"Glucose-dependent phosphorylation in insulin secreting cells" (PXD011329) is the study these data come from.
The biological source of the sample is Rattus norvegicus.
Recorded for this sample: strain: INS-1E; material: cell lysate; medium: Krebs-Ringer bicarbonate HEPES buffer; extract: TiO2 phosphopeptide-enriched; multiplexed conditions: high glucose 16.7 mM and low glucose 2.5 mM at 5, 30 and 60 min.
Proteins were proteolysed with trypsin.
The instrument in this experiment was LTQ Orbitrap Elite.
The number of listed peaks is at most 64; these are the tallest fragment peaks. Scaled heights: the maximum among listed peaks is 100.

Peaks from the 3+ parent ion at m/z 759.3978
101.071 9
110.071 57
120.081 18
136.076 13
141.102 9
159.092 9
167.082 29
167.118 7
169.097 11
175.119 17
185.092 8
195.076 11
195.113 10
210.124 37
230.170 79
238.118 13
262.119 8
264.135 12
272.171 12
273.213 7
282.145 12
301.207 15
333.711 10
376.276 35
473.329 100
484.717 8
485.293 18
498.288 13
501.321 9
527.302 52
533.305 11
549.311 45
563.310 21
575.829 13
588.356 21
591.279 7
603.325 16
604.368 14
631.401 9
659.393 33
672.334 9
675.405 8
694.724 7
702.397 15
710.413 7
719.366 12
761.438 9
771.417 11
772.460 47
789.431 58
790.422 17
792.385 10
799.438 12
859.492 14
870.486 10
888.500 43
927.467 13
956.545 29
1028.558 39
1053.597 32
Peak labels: 376.276 = y1, 473.329 = y2, 604.368 = y3, 675.405 = y4, 772.460 = y5, 859.492 = y6, 956.545 = y7, 1053.597 = y8, 527.302 = y8++, 575.829 = y9++, 301.207 = b1, 501.321 = b3, 588.356 = b4, 702.397 = b6, 789.431 = b7, 888.500 = b8, 771.417 = b7-H2O, 870.486 = b8-H2O, 1028.558 = b10-H3PO4, 273.213 = a1, 761.438 = a7, 141.102 = internal PA-CO, 167.082 = internal PS-H2O, 167.118 = internal PP-CO, 169.097 = internal PA, 185.092 = internal PS, 195.113 = internal PP, 264.135 = internal PPS-H2O, 282.145 = internal PPS, 230.170 = whole tag
Peptide call: [TMT6plex]-ALSSGGSVAS[Phospho]PPPSPAMPK[TMT6plex] (confidence 0.99)
Molecular formula: C91[13C]8H165N22[15N]2O32PS
Monoisotopic mass: 2275.1689 Da
Explained intensity: 61%
Bond coverage: 15 of 18
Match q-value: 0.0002
Protein match: GRB10 interacting GYF protein 1 (Gigyf1, A0ABK0LD97)
Location: 15-33
Species: Rattus norvegicus
Neutral mass: 2275.172 Da